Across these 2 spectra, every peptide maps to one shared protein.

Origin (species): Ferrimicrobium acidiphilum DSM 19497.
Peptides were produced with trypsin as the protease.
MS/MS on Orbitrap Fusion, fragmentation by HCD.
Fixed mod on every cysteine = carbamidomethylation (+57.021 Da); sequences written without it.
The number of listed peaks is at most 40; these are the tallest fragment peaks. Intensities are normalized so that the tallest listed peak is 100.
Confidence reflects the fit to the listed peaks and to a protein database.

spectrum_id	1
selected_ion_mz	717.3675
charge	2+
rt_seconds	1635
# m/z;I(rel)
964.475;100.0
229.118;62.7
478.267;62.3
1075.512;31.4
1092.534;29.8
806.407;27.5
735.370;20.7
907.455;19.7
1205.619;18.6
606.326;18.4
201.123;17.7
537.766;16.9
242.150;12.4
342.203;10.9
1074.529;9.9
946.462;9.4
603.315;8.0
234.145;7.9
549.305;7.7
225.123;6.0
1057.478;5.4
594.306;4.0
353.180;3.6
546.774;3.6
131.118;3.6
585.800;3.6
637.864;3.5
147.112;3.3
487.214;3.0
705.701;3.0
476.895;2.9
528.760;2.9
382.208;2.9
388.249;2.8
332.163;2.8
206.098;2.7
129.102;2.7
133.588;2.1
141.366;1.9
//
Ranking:
  VEIQGTAEGAPFSK - 99%
Ion assignments: 147.112 = y1 | 234.145 = y2 | 478.267 = y4 | 549.305 = y5 | 606.326 = y6 | 735.370 = y7 | 806.407 = y8 | 907.455 = y9 | 964.475 = y10 | 1092.534 = y11 | 546.774 = y11++ | 1205.619 = y12 | 603.315 = y12++ | 229.118 = b2 | 342.203 = b3 | 129.102 = y1-H2O | 946.462 = y10-H2O | 1074.529 = y11-H2O | 1075.512 = y11-NH3 | 537.766 = y11-H2O++ | 594.306 = y12-H2O++ | 201.123 = a2 | 242.150 = internal IQ | 332.163 = internal PFS

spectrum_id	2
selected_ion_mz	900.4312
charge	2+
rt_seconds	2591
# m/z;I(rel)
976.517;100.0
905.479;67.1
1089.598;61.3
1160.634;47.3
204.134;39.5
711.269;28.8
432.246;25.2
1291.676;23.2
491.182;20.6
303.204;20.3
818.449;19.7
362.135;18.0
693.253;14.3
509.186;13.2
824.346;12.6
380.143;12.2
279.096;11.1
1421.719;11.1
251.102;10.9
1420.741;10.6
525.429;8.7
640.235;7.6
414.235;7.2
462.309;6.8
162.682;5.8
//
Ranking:
  DYTEMALASCLIEVGK - 99%
Ion assignments: 204.134 = y2 | 303.204 = y3 | 432.246 = y4 | 818.449 = y7 | 905.479 = y8 | 976.517 = y9 | 1089.598 = y10 | 1160.634 = y11 | 1291.676 = y12 | 1420.741 = y13 | 279.096 = b2 | 380.143 = b3 | 509.186 = b4 | 640.235 = b5 | 711.269 = b6 | 824.346 = b7 | 414.235 = y4-H2O | 362.135 = b3-H2O | 491.182 = b4-H2O | 693.253 = b6-H2O | 251.102 = a2

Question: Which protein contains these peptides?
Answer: Ribonuclease PH (rph, A0A0D8FXU6).

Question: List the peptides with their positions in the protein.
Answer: DYTEMALASCLIEVGK (21-36), VEIQGTAEGAPFSK (200-213).

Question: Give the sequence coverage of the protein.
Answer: 30 of 243 residues (12%).